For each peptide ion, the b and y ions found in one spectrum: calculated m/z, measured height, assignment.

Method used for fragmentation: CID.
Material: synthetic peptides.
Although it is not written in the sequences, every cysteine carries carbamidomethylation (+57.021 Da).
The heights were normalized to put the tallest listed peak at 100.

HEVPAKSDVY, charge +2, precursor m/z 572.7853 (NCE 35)
182.0812 6 y1
267.1088 53 b2
267.6372 7 b5++
281.1496 7 y2
331.6847 2 b6++
341.6740 2 y6++
366.1772 69 b3
375.2007 4 b7++
390.2003 6 y7++
396.1765 2 y3
432.7141 27 b8++
439.7346 2 y8++
463.2299 3 b4
482.2484 69 b9++
483.2086 31 y4
504.2558 5 y9++
534.2671 27 b5
611.3035 6 y5
662.3621 13 b6
682.3406 5 y6
749.3940 3 b7
779.3934 100 y7
864.4210 13 b8
878.4618 79 y8
963.4894 7 b9
1007.5044 22 y9

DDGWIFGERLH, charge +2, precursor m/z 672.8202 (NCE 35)
231.0612 1 b2
269.1608 2 y2
288.0826 5 b3
425.2619 10 y3
436.2429 5 y7++
474.1619 24 b4
529.2825 3 y8++
554.3045 6 y4
557.7933 49 y9++
587.2460 12 b5
611.3260 49 y5
615.3067 24 y10++
734.3144 5 b6
758.3944 100 y6
791.3359 1 b7
871.4785 50 y7
920.3785 2 b8
1076.4796 5 b9
1189.5636 21 b10

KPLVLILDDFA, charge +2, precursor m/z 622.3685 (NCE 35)
226.1550 2 b2
237.1234 12 y2
339.2391 3 b3
352.1503 3 y3
438.3075 40 b4
446.7969 2 b8++
467.1772 8 y4
504.3104 21 b9++
551.3915 25 b5
577.8446 100 b10++
580.2613 36 y5
664.4756 62 b6
693.3454 14 y6
777.5597 38 b7
806.4294 21 y7
892.5866 19 b8
905.4979 2 y8
1007.6136 49 b9
1018.5819 2 y9
1154.6820 5 b10

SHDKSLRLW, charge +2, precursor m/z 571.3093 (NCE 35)
205.0972 33 y1
225.0982 52 b2
234.6137 5 b4++
318.1812 10 y2
340.1252 33 b3
401.7503 14 y6++
412.7223 43 b7++
459.2638 5 y7++
468.2201 43 b4
469.2643 100 b8++
474.2823 19 y3
527.7933 62 y8++
555.2521 29 b5
587.3664 24 y4
668.3362 14 b6
674.3984 57 y5
802.4934 57 y6
824.4373 19 b7
917.5203 76 y7
937.5214 52 b8

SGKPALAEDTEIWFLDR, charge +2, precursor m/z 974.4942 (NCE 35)
290.1459 2 y2
370.2085 2 b4
403.2299 5 y3
441.2456 6 b5
550.2984 23 y4
554.3297 28 b6
597.7931 9 y9++
625.3668 19 b7
662.3144 1 y10++
697.8329 4 y11++
736.3777 52 y5
754.4094 18 b8
773.3828 1 b14++
838.4199 73 y14++
849.4617 22 y6
869.4363 28 b9
887.4384 1 b16++
902.4674 48 y15++
930.9781 6 y16++
978.5043 3 y7
1079.5520 48 y8
1099.5266 12 b11
1194.5790 48 y9
1212.6107 26 b12
1323.6216 61 y10
1394.6587 84 y11
1398.6899 11 b13
1507.7427 26 y12
1545.7584 6 b14
1578.7799 9 y13
1658.8424 5 b15
1675.8326 100 y14
1773.8694 14 b16

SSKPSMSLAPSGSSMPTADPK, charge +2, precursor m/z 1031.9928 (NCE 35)
359.1925 3 y3
430.2296 1 y4
487.2511 1 b5
531.2773 1 y5
587.7740 9 y12++
618.2916 6 b6
628.3301 22 y6
705.3236 6 b7
759.3705 5 y7
766.8578 1 b16++
788.8709 3 y16++
818.4077 21 b8
832.3869 1 y17++
846.4026 5 y8
880.9133 22 y18++
889.4448 59 b9
910.4137 41 b19++
933.4346 15 y9
944.9608 3 y19++
958.9401 1 b20++
986.4976 5 b10
988.4768 10 y20++
990.4561 8 y10
1073.5295 3 b11
1077.4882 4 y11
1130.5510 3 b12
1174.5409 100 y12
1217.5830 4 b13
1245.5780 29 y13
1304.6151 1 b14
1358.6620 5 y14
1435.6555 10 b15
1445.6941 6 y15
1576.7345 1 y16
1704.7931 1 b18
1760.8193 5 y18
1819.8201 44 b19

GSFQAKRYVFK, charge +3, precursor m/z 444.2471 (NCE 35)
145.0608 4 b2
147.1128 4 y1
294.1812 3 y2
356.7107 10 y5++
388.2141 3 b7++
420.7581 11 y6++
456.2767 26 y7++
469.7458 1 b8++
491.2249 2 b5
519.2800 5 b9++
520.3060 28 y8++
556.3130 4 y4
592.8142 17 b10++
593.8402 100 y9++
619.3198 3 b6
637.3562 2 y10++

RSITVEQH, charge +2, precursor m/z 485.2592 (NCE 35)
156.0768 36 y1
284.1353 8 y2
343.6952 2 b6++
357.2245 6 b3
407.7245 2 b7++
413.1779 7 y3
458.2722 10 b4
512.2463 4 y4
557.3406 22 b5
613.2940 3 y5
686.3832 70 b6
726.3781 1 y6
813.4101 4 y7
814.4418 100 b7

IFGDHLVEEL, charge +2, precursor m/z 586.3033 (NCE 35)
261.1598 18 b2
342.1792 2 b6++
390.1871 14 y3
391.7134 3 b7++
433.2082 2 b4
456.2271 5 y8++
489.2555 4 y4
520.7560 100 b9++
529.7613 6 y9++
570.2671 3 b5
602.3396 2 y5
683.3511 8 b6
739.3985 2 y6
782.4196 71 b7
911.4622 94 b8
1040.5048 50 b9
1058.5153 7 y9

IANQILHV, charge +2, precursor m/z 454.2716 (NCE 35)
185.1284 33 b2
255.1452 22 y2
299.1714 7 b3
362.2110 31 y6++
368.2292 29 y3
395.7321 33 b7++
397.7296 8 y7++
427.2299 14 b4
481.3133 26 y4
540.3140 15 b5
609.3719 14 y5
653.3981 10 b6
723.4148 100 y6
790.4570 7 b7
794.4519 25 y7

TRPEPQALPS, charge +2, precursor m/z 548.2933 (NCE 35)
203.1026 43 y2
258.1561 4 b2
316.1867 4 y3
390.7036 7 b7++
447.2456 52 b8++
484.2514 2 b4
495.7720 12 b9++
515.2824 2 y5
612.3351 2 y6
709.3628 2 b6
780.3999 9 b7
838.4305 6 y8
893.4839 100 b8

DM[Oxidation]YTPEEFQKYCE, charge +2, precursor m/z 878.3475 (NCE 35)
263.0696 5 b2
308.0911 17 y2
426.1329 11 b3
471.1544 14 y3
527.1806 36 b4
599.2494 31 y4
615.2608 5 y9++
724.8055 7 b11++
727.3079 19 y5
747.3163 12 y11++
753.2760 5 b6
804.8209 69 b12++
820.8340 4 y12++
882.3186 2 b7
1003.4189 11 y7
1029.3870 11 b8
1132.4615 2 y8
1157.4456 21 b9
1229.5143 100 y9
1285.5405 15 b10
1330.5620 13 y10
1448.6039 36 b11
1493.6254 6 y11